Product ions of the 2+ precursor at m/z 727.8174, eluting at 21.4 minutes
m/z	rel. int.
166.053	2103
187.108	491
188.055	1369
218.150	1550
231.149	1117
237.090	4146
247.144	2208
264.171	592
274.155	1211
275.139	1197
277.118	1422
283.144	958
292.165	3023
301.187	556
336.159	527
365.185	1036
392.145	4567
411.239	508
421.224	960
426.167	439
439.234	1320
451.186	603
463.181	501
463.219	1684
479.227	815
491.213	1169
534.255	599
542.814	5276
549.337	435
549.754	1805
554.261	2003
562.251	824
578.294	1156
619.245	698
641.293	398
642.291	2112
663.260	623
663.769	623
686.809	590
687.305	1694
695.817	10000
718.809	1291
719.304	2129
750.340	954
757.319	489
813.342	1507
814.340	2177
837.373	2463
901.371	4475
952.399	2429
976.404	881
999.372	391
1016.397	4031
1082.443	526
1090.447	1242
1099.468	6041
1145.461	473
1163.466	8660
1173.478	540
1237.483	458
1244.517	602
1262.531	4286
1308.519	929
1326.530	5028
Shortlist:
1. KYFDSGDYNM[Oxidation]AK | confident
Modifications: oxidation on M10
Formula: C64H91N15O22S
Calculated monoisotopic mass: 1453.6184 Da
Bonds covered: 11 of 11
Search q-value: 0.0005
Measured neutral mass: 1453.620 Da
Ion assignments: 218.150 (y2), 264.171 (a2), 274.155 (b2-18), 275.139 (b2-17), 292.165 (b2), 301.187 (y3-64), 365.185 (y3), 411.239 (a3), 421.224 (b3-18), 426.167 (internal YFD), 439.234 (b3), 451.186 (y8^2), 479.227 (y4), 554.261 (b4), 578.294 (y5-64), 619.245 (b10^2), 641.293 (b5), 642.291 (y5), 663.769 (y11^2), 695.817 (prec-64^2), 718.809 (prec-18^2), 719.304 (prec-17^2), 750.340 (y7-64), 757.319 (y6), 813.342 (b7), 814.340 (y7), 837.373 (y8-64), 901.371 (y8), 952.399 (y9-64), 976.404 (b8), 999.372 (y9-17), 1016.397 (y9), 1090.447 (b9), 1099.468 (y10-64), 1145.461 (y10-18), 1163.466 (y10), 1173.478 (b10-64), 1237.483 (b10), 1244.517 (b11-64), 1262.531 (y11-64), 1308.519 (b11), 1326.530 (y11)

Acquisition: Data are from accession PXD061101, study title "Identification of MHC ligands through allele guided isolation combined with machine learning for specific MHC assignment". The biological source of the sample is Homo sapiens. Sample details: strain: LP-1; material: cell line MHC class I immunopeptides; extract: 35% acetonitrile C18 elution. Digestion enzyme: none used. Instrument: Q Exactive (fragmentation by HCD).